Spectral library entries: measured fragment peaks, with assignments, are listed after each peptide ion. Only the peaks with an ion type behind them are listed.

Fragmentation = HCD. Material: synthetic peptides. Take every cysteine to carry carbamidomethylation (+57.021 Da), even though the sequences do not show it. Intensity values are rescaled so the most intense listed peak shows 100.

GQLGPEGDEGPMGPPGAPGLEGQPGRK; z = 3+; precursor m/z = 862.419
127.087 4 internal-GP-CO
129.102 9 y1-H2O
155.081 6 internal-GP
169.061 26 b2-NH3
186.087 68 b2
227.102 5 internal-PE
252.135 4 internal-GPP
284.124 6 internal-GPE
299.171 16 b3
323.172 7 internal-PPGA
339.166 11 b4-NH3
356.192 11 b4
380.193 5 internal-PGAPG
397.209 6 internal-LGPE
399.152 4 internal-PEGD
457.288 23 y4
519.788 64 y10++
555.307 7 y11++
582.288 6 b6
632.343 6 y13++
632.846 7 y13++ 13C
642.367 19 y6
680.870 45 y14++
709.381 28 y15++
763.031 20 y24+++
771.412 7 y7
800.724 22 y25+++
823.430 16 y17++
851.940 34 y18++
916.458 24 y19++
941.512 5 y9
973.975 11 y20++
1002.483 41 y21++
1038.569 58 y10
1067.005 8 y22++
1115.531 67 y23++
1144.042 100 y24++
1200.585 44 y25++
1225.506 9 b13
1263.679 18 y13
1360.728 14 y14
1417.751 8 y15
1547.681 5 b17
Estimated confidence: 99%

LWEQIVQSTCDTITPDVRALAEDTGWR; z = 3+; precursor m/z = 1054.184
258.110 5 internal-EQ
272.175 10 a2
300.170 28 b2
353.180 4 internal-EQI-H2O
371.191 4 internal-EQI
429.213 13 b3
444.188 6 internal-WEQ
519.268 11 y4
557.271 29 b4
637.335 17 y11++
642.361 11 a5
670.356 34 b5
741.434 4 a6
743.375 49 y13++
752.396 3 b6-NH3
769.424 24 b6
793.899 38 y14++
850.442 7 y15++
897.479 12 b7
900.965 13 y16++
911.447 4 y24+++
954.463 7 y25+++
958.480 7 y17++
984.512 5 b8
1038.491 19 y18++
1089.017 29 y19++
1132.538 74 y20++
1188.057 29 y21-NH3++
1196.568 79 y21++
1237.587 5 y22-NH3++
1246.098 100 y22++
1273.667 5 y11
1302.640 29 y23++
1366.671 16 y24++
1422.177 4 y25-H2O++
1431.196 24 y25++
1675.797 3 b14
Estimated confidence: 99%